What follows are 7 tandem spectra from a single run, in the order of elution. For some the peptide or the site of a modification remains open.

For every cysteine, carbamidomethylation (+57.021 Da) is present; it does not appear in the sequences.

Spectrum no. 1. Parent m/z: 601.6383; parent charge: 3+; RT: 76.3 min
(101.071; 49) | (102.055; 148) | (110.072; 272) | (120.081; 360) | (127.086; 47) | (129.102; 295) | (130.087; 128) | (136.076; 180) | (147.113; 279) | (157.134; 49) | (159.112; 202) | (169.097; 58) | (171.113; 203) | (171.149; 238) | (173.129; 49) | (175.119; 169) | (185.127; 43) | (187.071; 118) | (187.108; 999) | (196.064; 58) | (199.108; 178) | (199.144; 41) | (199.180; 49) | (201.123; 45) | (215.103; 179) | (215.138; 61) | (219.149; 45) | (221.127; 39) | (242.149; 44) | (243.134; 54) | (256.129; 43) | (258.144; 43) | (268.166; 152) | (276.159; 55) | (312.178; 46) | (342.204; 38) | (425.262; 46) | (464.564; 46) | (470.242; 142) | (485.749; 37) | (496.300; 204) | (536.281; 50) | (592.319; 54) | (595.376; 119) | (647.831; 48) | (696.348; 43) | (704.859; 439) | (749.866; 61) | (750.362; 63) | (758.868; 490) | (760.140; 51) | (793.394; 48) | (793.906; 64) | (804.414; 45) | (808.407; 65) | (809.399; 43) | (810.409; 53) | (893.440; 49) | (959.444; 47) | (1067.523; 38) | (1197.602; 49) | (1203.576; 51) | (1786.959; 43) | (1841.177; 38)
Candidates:
* VSVPSEHSENLSFLEK selected as M+1 (0.85)
Modifications: none
Bond coverage: 5 of 15
Organism: Mus musculus
Fragment ions: imm E 102.055, imm H 110.072, imm F 120.081, y1-H2O 129.102, y1-NH3 130.087, y1 147.113, a2 159.112, b2-H2O 169.097, internal LS-CO 173.129, b2 187.108, internal LS 201.123, internal LE-CO 215.138, internal LE 243.134, y2-H2O 258.144, b3-H2O 268.166, y2 276.159, y5^2 312.178, y13-H2O^2 749.866, y13-NH3^2 750.362, y13^2 758.868, y14^2 808.407

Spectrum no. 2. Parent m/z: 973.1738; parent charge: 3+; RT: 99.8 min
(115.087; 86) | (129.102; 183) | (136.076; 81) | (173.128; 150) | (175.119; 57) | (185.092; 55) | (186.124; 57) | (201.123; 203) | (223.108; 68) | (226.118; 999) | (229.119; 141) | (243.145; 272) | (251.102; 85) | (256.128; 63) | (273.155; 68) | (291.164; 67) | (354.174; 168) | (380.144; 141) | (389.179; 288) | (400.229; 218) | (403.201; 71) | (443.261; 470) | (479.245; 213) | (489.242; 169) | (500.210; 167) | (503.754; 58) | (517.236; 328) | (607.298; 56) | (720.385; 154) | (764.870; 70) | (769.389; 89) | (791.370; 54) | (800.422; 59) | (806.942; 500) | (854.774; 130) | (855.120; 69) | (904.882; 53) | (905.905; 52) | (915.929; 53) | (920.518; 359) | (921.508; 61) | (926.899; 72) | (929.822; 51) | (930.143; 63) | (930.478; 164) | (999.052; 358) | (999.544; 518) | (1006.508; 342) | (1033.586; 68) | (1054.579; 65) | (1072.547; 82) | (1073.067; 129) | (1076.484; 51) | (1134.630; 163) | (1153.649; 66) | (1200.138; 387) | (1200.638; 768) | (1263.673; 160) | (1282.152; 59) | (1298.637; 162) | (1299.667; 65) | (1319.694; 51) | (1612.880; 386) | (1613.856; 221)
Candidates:
* GAPQYPSAFPSSLPPVSLLPHEKDQPR selected as M+2 (0.90)
Modifications: none
Bond coverage: 11 of 26
Organism: Mus musculus
Fragment ions: imm Y 136.076, y1 175.119, b3 226.118, internal PSA 256.128, b4 354.174, internal PQY 389.179, y3 400.229, a5 489.242, b5-NH3 500.210, y8^2 503.754, b5 517.236, y14^2 806.942, y25^3 929.822, y18^2 999.052, y8 1006.508, b21^2 1072.547, y22^2 1200.138, y22^2 isotope 1200.638, y11 1319.694, y14 1612.880

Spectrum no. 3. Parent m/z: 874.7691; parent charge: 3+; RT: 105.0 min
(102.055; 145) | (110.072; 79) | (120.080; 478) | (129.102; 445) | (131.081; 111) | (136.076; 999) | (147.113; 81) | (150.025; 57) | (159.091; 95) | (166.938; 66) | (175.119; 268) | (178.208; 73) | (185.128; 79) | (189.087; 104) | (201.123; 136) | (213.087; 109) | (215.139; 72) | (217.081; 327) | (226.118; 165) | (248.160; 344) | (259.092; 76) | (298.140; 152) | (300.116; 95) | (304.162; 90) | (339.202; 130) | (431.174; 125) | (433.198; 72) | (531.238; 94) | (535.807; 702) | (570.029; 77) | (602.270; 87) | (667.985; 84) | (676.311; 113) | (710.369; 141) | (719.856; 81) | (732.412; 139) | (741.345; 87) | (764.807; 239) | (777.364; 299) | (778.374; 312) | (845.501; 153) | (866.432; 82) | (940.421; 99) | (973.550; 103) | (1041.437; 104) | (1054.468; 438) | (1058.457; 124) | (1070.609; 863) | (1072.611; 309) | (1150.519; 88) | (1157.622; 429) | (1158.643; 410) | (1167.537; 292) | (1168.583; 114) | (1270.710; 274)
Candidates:
* EVKEEGSPDSYELSPQLEELITK selected as M+2 (0.90)
Modifications: none
Bond coverage: 9 of 22
Organism: Mus musculus
Fragment ions: a1 102.055, y1-H2O 129.102, imm Y 136.076, y1 147.113, a2 201.123, internal PD 213.087, internal IT 215.139, internal PQ 226.118, y2 248.160, internal EE 259.092, internal SPD 300.116, b3-H2O 339.202, y9^2 535.807, b11-H2O^2 602.270, internal PQLEEL 710.369, y6 732.412, b7-H2O 741.345, y7 845.501, y8 973.550, b10-NH3 1041.437, b10 1058.457, y9 1070.609, y10 1157.622, y11 1270.710

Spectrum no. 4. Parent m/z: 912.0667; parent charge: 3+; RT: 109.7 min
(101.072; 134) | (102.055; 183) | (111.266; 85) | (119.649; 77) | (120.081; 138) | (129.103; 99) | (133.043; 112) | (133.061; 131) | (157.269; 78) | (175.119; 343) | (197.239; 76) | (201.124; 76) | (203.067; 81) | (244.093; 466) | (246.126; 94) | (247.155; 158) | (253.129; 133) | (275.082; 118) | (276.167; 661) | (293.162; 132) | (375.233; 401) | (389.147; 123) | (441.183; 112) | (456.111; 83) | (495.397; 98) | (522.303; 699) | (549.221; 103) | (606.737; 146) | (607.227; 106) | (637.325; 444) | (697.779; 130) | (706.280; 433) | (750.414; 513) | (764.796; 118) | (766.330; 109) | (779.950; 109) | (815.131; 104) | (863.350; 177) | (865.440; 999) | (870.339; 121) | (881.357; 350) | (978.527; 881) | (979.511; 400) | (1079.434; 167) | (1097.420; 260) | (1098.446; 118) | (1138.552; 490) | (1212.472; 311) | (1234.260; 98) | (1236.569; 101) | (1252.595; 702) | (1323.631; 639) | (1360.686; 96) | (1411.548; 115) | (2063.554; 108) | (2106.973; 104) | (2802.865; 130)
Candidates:
* (+42.01)-LHGADTEDSEDQAANCLDLDFVTR (0.60)
Fragment ions: imm Q 101.072, imm E 102.055, imm F 120.081, imm C(cam) 133.043, y1 175.119, internal VT 201.124, internal DS 203.067, internal DQ 244.093, internal NC 275.082, y2 276.167, b2 293.162, y3 375.233, internal CLD 389.147, b8^2 441.183, y4 522.303, b10^2 549.221, b11^2 606.737, y5 637.325, b13-NH3^2 697.779, b13^2 706.280, y6 750.414, b7 766.330, b8-H2O 863.350, y7 865.440, b16-NH3^2 870.339, b8 881.357, y8 978.527, b10-H2O 1079.434, b10 1097.420, b20-NH3^2 1098.446, y9 1138.552, b11 1212.472, y10 1252.595, y11 1323.631, b13 1411.548

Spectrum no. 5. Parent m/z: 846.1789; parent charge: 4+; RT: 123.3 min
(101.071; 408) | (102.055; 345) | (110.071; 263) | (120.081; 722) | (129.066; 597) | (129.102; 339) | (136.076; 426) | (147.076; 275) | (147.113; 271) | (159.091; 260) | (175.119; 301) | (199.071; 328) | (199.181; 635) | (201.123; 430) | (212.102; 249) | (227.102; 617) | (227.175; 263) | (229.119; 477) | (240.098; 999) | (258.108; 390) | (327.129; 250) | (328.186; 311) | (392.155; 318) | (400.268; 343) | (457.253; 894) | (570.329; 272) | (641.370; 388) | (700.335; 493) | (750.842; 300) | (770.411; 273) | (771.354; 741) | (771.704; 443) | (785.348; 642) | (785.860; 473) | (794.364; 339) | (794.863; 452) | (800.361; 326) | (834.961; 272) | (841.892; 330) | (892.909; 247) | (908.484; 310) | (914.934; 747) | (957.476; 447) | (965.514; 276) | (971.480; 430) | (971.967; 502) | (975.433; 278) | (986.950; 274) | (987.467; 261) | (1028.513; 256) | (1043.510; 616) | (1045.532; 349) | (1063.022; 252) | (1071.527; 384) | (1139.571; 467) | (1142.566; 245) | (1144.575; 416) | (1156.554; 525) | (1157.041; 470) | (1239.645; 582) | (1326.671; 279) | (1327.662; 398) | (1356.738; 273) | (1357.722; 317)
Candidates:
* DDRYIHPQQEAFSIQLISPVSWEAIPNAR selected as M+1 (0.90)
Modifications: none
Bond coverage: 13 of 28
Organism: Mus musculus
Fragment ions: imm Q 101.071, imm E 102.055, imm H 110.071, imm F 120.081, imm Y 136.076, imm W 159.091, y1 175.119, y4 457.253, y5 570.329, y6 641.370, b12^2 750.842, y7 770.411, b13-H2O^2 785.348, b13-NH3^2 785.860, b13^2 794.364, b13^2 isotope 794.863, b6 800.361, b14-H2O^2 841.892, b15^2 914.934, b16^2 971.480, y9 1043.510, b18-NH3^2 1063.022, b18^2 1071.527, y11 1239.645, y12 1326.671

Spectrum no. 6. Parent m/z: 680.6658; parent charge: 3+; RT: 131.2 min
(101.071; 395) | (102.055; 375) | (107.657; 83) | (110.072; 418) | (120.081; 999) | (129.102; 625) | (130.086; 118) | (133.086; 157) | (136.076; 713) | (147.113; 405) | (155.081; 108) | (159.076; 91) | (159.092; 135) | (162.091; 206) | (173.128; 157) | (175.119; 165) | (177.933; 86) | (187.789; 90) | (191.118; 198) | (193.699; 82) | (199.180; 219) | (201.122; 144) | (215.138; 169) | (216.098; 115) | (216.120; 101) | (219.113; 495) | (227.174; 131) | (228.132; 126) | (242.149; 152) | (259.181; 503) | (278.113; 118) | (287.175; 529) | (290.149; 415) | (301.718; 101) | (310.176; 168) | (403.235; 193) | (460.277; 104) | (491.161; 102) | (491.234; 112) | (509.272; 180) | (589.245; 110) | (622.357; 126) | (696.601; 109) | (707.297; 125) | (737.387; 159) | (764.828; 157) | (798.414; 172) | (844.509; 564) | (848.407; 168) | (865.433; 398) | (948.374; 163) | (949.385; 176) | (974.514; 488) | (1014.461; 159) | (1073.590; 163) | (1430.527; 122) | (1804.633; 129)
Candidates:
* CPLAM(+15.99)TEELLQDLAQYK selected as M+1 (0.99)
Modifications: oxidation on M5
Bond coverage: 8 of 16
Organism: Mus musculus
Fragment ions: imm Q 101.071, imm E 102.055, y1-H2O 129.102, y1-NH3 130.086, imm Y 136.076, y1 147.113, y2 310.176, y4 509.272, b5 589.245, y5 622.357, y6 737.387, y7-NH3 848.407, y7 865.433, b8 948.374, b8 isotope 949.385, y9-H2O 1073.590

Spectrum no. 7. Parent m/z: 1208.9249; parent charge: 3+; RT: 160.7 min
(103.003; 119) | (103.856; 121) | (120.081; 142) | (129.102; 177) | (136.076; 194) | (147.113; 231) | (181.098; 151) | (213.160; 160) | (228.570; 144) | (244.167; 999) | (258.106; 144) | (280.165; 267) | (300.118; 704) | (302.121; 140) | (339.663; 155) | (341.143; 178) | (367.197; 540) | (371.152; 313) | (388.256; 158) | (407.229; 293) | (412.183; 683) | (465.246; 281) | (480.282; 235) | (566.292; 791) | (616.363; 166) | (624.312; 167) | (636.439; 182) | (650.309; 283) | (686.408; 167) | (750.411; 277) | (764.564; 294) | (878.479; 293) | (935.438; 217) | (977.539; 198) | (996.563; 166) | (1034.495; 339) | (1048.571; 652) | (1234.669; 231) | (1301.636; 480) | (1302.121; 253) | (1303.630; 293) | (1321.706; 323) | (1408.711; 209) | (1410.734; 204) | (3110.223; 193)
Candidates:
* FTNLCLDAVCGYLVELQSMSSSVAVQAITGNFK selected as M+2 (0.90)
Modifications: only the fixed ones
Bond coverage: 10 of 32
Organism: Mus musculus
Fragment ions: imm F 120.081, y1-H2O 129.102, imm Y 136.076, y1 147.113, y7-NH3^2 367.197, y4 465.246, y5 566.292, y7 750.411, y8 878.479, y9 977.539, b9 1034.495, y10 1048.571, y12 1234.669, y13 1321.706

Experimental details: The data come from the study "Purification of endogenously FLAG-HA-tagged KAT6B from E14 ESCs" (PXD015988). The sample was sourced from Mus musculus. Sample details: strain: E14 embryonic stem cells; material: nuclear extract; genotype: endogenous N-terminal FLAG-HA-tagged Kat6b; treatment: FLAG affinity purification, bait KAT6B; extract: anti-FLAG pull-down eluate, in-gel trypsin digest. For digestion, trypsin was used. Which instrument and fragmentation? Orbitrap Fusion Lumos and HCD.